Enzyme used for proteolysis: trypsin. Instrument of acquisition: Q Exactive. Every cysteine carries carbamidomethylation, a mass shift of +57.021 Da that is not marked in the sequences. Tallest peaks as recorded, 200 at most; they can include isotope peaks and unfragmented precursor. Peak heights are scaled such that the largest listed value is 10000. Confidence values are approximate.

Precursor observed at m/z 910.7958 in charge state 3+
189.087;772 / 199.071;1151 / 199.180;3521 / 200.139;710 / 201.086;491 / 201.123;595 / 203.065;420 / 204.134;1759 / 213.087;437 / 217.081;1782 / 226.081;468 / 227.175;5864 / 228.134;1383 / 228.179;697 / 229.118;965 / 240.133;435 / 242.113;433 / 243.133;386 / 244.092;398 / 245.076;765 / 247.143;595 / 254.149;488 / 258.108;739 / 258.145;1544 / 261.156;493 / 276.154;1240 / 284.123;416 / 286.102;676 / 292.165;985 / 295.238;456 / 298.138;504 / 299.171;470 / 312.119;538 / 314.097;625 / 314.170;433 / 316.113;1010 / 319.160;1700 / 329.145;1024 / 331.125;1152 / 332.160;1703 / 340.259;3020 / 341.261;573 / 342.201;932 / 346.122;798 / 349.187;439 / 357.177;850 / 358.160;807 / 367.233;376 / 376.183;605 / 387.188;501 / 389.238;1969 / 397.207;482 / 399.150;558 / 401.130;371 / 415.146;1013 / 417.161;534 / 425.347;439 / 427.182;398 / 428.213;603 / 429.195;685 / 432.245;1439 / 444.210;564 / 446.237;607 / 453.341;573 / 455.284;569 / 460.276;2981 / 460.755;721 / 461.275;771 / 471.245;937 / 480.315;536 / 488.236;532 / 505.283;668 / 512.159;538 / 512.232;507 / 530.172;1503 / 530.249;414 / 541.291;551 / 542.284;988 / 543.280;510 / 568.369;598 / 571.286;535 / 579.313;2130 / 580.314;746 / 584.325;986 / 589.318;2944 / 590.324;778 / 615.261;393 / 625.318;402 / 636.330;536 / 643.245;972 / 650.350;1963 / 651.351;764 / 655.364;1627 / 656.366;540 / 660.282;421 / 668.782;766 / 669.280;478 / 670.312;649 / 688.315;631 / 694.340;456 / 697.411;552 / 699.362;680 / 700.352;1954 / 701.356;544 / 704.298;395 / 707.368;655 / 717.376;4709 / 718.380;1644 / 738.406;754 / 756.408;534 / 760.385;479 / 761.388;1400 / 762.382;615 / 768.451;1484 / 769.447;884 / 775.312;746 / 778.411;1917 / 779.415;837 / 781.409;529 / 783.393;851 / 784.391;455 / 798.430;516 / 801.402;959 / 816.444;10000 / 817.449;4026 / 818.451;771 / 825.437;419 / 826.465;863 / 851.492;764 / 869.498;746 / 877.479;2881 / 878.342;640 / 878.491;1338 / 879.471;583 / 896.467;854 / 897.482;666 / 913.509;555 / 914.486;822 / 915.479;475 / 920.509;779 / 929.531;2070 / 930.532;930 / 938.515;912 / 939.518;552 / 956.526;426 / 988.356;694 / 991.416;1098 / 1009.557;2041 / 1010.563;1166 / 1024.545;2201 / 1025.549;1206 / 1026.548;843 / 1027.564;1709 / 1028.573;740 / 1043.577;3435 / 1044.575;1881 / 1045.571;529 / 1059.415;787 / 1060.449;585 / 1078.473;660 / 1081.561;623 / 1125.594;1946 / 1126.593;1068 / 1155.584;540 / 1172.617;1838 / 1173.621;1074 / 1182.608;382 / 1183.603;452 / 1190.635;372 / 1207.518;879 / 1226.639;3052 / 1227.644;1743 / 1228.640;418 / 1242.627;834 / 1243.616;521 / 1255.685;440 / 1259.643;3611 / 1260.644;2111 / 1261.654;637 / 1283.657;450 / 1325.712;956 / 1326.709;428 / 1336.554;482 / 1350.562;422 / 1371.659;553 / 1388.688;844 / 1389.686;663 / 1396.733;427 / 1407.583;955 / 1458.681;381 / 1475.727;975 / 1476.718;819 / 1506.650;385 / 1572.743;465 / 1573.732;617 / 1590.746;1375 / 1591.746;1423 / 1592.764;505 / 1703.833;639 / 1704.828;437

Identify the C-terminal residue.
K, that is, lysine.

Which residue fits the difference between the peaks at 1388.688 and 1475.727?
gap=87.039; residue=serine (S); residue mass=87.032

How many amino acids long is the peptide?
25 residues.

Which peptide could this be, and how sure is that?
ILLLDEATSALDSESENIVQEALEK
ID confidence: fairly high

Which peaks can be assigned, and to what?
ion	m/z
int. TS	189.087
int. SE-H2O	199.071
a2+	199.180
int. NI-CO	200.139
int. EA	201.086
int. LD-CO	201.123
int. DS	203.065
int. SE	217.081
int. EN-H2O	226.081
b2+	227.175
int. NI	228.134
b2+ M+1	228.179
int. LD	229.118
int. LE	243.133
int. EN	244.092
int. DE	245.076
int. QE	258.108
y2-H2O+	258.145
y2+	276.154
int. EAL	314.170
int. DEA	316.113
int. QEA	329.145
int. SEN	331.125
b3+	340.259
b3+ M+1	341.261
int. LLD	342.201
int. ESE	346.122
int. ENI	357.177
int. LDE	358.160
int. SALD	387.188
y3+	389.238
int. DEAT	417.161
a4+	425.347
int. VQEA	428.213
int. LDEA	429.195
int. SENI	444.210
b4+	453.341
int. LLLD	455.284
y4+	460.276
y4+ M+1	461.275
int. LLDE	471.245
b5+	568.369
y5+	589.318
y5+ M+1	590.324
b6+	697.411
y6-H2O+	699.362
y6-NH3+	700.352
y6-NH3+ M+1	701.356
y6+	717.376
y6+ M+1	718.380
b7+	768.451
y7-H2O+	798.430
y7+	816.444
y7+ M+1	817.449
y7+ M+2	818.451
b8-H2O+	851.492
b8+	869.498
y8+	929.531
y8+ M+1	930.532
b9-H2O+	938.515
b9-H2O+ M+1	939.518
b9+	956.526
b10-H2O+	1009.557
b10-H2O+ M+1	1010.563
b10+	1027.564
b10+ M+1	1028.573
y9+	1043.577
y9+ M+1	1044.575
y9+ M+2	1045.571
y10-NH3+	1155.584
y10+	1172.617
y10+ M+1	1173.621
y11-NH3+	1242.627
b12+	1255.685
y11+	1259.643
y11+ M+1	1260.644
y11+ M+2	1261.654
y12-NH3+	1371.659
y12+	1388.688
y12+ M+1	1389.686
y13-NH3+	1458.681
y13+	1475.727
y13+ M+1	1476.718
y14-H2O+	1572.743
y14-NH3+	1573.732
y14+	1590.746
y14+ M+1	1591.746
y15+	1703.833
y15+ M+1	1704.828

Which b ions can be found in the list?
b2, b3, b4, b5, b6, b7, b8, b9, b10 and b12.